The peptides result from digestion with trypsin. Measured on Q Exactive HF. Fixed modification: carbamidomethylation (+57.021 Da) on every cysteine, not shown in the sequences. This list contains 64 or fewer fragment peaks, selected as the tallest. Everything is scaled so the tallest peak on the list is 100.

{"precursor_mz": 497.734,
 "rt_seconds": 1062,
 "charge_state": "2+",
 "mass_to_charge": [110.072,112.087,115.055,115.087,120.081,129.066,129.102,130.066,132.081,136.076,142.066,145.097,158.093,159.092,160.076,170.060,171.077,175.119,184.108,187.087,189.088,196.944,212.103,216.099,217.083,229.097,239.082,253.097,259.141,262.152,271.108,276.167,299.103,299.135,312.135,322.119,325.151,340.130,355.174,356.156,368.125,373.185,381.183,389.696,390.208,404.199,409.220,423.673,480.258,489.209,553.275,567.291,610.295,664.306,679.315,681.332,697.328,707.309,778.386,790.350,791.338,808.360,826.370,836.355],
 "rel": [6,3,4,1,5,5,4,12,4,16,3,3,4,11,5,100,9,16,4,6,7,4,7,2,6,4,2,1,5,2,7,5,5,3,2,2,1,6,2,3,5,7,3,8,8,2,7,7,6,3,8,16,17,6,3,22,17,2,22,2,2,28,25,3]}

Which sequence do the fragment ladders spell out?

At charge 2+, a precursor m/z of 497.734 gives a neutral mass of 993.453 Da.

The y ions, taken from the C-terminus, build up from water plus a proton (19.018):
y1 175.119: +156.101 = R
y2 262.152: +87.033 = S
y3 409.220: +147.068 = F
y4 480.258: +71.038 = A
y5 567.291: +87.033 = S
y6 681.332: +114.041 = N
y7 778.386: +97.054 = P
Intact peptide (MH+) less the final y ion: 216.07 = a gap, perhaps D + T, or E + S

So far the sequence reads <216.07>PNSAFSR, with masses in place of the unread parts.

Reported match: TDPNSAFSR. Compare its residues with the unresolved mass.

TD accounts for the 216.07 gap (calc. 216.075).
Its calculated mass is 993.452 Da, and the precursor gives 993.453.

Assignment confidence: 99%
Annotation: 112.087 is imm R-NH3, 120.081 is imm F, 158.093 is y1-NH3, 175.119 is y1, 189.088 is a2, 217.083 is b2, 262.152 is y2, 299.135 is int(PNS), 381.183 is y7-NH3^2, 389.696 is y7^2, 409.220 is y3, 480.258 is y4, 567.291 is y5, 664.306 is y6-NH3, 681.332 is y6, 778.386 is y7